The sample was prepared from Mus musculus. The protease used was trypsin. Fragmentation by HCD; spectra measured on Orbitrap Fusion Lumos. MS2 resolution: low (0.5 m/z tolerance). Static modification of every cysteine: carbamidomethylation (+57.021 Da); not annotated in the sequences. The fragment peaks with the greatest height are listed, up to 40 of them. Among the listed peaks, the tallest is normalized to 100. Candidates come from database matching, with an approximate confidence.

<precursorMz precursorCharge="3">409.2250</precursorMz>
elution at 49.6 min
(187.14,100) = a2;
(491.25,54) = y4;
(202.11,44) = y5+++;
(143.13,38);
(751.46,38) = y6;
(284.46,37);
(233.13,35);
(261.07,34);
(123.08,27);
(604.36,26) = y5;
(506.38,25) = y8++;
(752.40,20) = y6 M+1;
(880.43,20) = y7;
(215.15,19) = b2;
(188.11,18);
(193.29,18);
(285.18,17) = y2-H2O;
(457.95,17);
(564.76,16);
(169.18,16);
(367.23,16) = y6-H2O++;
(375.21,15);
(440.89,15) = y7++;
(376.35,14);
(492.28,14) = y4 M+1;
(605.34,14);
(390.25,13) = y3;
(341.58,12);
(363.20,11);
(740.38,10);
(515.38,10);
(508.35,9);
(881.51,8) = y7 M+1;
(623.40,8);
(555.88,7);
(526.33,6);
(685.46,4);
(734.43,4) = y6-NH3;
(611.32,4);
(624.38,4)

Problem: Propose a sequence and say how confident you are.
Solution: TLMEFITSRK (99%)

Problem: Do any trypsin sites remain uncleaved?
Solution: 1: after R9.

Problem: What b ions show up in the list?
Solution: b2.

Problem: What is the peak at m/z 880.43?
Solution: m/z 880.43: y7, the last 7 residues (EFITSRK), charge 1+.

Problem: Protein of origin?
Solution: FRY like transcription coactivator (Fryl, F8VQ05), residues 1753 to 1762.